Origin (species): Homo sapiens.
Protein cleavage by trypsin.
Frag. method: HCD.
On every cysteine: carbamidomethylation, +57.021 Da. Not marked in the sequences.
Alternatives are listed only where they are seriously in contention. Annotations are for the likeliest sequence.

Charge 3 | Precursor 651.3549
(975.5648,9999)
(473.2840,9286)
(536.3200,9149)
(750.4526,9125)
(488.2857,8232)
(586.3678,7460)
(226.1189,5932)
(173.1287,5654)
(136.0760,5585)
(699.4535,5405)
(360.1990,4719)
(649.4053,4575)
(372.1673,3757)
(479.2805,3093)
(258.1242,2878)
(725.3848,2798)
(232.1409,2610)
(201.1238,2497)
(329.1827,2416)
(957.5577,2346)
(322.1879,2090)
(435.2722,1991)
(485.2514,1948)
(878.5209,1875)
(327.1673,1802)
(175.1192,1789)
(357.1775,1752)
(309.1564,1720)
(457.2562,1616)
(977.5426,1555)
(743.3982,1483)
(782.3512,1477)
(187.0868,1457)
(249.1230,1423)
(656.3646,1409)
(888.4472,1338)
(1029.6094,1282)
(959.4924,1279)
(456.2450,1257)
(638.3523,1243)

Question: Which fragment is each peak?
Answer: y8 975.5648, y4 536.3200, y6 750.4526, y8++ 488.2857, int(PQ) 226.1189, a2 173.1287, Imm-Y 136.0760, y5 649.4053, y8-H2O++ 479.2805, b7-H2O 725.3848, b2 201.1238, b3 329.1827, y8-H2O 957.5577, y2 322.1879, y3 435.2722, int(PQT) 327.1673, y1 175.1192, int(QLN[+0.9840]) 357.1775, int(PQT-H2O) 309.1564, b7 743.3982, b6 656.3646, b8-H2O 888.4472, b9-H2O 959.4924, int(VQLN[+0.9840]) 456.2450, b6-H2O 638.3523

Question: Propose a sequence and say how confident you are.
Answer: TVQLN[+0.9840]VSYAPQTITIFR (almost certain, 98%)

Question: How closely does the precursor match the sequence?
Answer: Calculated m/z 651.3544 implies an error of +0.7 ppm.

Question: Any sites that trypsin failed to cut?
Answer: No site was missed.

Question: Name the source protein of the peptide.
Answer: Sialic acid-binding Ig-like lectin 5 (SIGLEC5, O15389), residues 227 to 243.